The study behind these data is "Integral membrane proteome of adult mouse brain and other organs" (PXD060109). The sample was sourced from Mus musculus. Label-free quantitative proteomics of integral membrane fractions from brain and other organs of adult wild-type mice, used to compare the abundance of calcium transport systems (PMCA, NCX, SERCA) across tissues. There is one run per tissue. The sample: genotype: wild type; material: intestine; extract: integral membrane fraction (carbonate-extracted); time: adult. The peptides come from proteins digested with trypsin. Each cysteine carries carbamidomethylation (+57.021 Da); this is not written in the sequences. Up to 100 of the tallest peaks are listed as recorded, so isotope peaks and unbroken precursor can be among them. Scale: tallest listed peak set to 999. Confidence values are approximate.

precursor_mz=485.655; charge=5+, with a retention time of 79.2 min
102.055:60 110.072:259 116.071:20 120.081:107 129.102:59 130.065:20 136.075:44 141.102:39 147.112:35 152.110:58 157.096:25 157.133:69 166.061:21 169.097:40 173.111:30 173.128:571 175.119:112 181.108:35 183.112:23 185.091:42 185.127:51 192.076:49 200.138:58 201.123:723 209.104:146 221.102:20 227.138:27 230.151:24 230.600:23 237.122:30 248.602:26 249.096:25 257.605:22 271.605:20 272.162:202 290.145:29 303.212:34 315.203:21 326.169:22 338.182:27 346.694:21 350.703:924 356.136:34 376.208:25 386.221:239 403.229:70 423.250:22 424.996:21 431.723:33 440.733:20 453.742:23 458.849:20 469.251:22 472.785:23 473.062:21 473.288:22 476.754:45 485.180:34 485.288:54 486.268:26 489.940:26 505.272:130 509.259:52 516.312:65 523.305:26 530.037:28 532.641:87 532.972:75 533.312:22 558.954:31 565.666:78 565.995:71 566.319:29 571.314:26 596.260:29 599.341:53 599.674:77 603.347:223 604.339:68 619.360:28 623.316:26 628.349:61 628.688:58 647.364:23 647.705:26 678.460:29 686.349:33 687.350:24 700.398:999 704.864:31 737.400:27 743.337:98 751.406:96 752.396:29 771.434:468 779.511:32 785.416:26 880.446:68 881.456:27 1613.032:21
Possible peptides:
- AHM(ox)EGSTVVRPLLHEFVSDRK [0.99]
Molecular formula: C105H170N32O32S
Monoisotopic mass: 2423.2380 Da
Cleavages seen: 14 of 20
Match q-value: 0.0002
From protein: Sucrase-isomaltase, intestinal (Mgam, A0A571BF69)
Position in protein: 2495-2515
Neutral mass: 2423.239 Da
Residues whose order the peaks leave open: A1-H2, V9-L13, S18-D19
Assignments:
102.055  imm. E
110.072  imm. H
120.081  imm. F
129.102  y1-H2O
147.112  y1
152.110  y2^2
169.097  y4^3
181.108  a2
209.104  b2
271.605  b5^2
303.212  y2
356.136  b3
376.208  y6^2
431.723  y7-H2O^2
440.733  y7^2
505.272  y4
509.259  y8^2
532.641  y13^3
532.972  y13^3 isotope
565.666  y14^3
565.995  y14^3 isotope
599.341  y15^3
599.674  y15^3 isotope
604.339  y5
628.349  y16^3
628.688  y16^3 isotope
647.364  y17^3
647.705  y17^3 isotope
751.406  y6
880.446  y7
881.456  y7 isotope
Another precursor seems to contribute: SLAPSILDR, 2+, precursor 486.28. Ions: y1 175.119, b2 201.123, b3 272.162, y2 290.145, y3 403.229, y4 516.312, y5 603.347, y6 700.398, y7 771.434